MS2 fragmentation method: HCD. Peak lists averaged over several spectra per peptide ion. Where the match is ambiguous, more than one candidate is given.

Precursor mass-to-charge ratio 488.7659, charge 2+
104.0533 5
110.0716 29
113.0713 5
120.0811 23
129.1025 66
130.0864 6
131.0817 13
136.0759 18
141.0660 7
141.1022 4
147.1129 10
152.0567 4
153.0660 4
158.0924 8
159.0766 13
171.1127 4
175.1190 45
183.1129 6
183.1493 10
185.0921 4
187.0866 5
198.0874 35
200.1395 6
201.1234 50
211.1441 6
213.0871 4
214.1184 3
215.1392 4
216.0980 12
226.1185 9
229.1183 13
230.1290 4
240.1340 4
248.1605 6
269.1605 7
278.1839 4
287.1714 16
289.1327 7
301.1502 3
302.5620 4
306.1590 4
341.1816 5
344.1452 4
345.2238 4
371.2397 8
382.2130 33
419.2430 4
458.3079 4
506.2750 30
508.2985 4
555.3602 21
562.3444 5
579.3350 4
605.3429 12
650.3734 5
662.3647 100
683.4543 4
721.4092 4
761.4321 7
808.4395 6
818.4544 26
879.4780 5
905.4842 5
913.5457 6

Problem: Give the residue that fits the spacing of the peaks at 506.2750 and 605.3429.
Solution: Gap 99.0679: valine (V), residue mass 99.0684.

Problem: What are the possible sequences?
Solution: ASGVGVSLMR, high, 99%

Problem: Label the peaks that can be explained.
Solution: 104.0533 M immonium, 131.0817 a_2, 141.0660 b_2-H2O, 158.0924 y_1-NH3, 159.0766 b_2, 175.1190 y_1, 183.1129 internal SL-H2O, 198.0874 b_3-H2O, 201.1234 internal SL, 214.1184 internal GVG, 216.0980 b_3, 289.1327 y_2-NH3, 301.1502 internal SGVG, 306.1590 y_2, 419.2430 y_3, 506.2750 y_4, 605.3429 y_5, 662.3647 y_6, 761.4321 y_7, 818.4544 y_8, 905.4842 y_9

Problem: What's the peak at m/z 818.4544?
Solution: The identity of the m/z 818.4544 peak is y_8: the last 8 residues (GVGVSLMR), charge 1+.